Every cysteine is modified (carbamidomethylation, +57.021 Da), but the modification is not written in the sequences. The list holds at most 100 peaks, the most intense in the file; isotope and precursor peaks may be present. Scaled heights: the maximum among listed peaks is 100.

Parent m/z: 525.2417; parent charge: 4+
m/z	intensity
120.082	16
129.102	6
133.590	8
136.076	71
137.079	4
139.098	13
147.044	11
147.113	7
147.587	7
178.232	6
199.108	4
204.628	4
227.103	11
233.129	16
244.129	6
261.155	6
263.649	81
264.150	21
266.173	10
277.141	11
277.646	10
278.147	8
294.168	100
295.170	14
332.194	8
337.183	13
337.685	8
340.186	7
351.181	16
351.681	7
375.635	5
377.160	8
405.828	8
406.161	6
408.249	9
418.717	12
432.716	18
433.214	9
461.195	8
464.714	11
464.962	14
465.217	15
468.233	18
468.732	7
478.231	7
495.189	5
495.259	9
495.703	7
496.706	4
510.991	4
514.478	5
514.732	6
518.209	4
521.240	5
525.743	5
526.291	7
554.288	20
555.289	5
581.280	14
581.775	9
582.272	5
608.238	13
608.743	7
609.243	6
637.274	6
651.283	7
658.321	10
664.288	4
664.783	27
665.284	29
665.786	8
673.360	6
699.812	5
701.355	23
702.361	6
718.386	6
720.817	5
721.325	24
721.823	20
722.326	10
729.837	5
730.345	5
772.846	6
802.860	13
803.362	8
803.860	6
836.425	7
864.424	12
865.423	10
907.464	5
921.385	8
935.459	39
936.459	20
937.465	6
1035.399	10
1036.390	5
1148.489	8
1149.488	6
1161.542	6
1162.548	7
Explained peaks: nothing assigned
Plausible peptides: unidentified

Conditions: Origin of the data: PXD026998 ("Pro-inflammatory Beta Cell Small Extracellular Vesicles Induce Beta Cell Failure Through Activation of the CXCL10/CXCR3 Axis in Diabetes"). The sample analysed here came from Mus musculus. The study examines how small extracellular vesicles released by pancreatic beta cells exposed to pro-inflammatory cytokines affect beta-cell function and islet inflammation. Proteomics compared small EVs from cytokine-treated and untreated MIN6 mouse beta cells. The sample: strain: MIN6; material: small extracellular vesicles from beta cells. Protein cleavage by trypsin. Data were collected with HCD fragmentation on Orbitrap Fusion Lumos.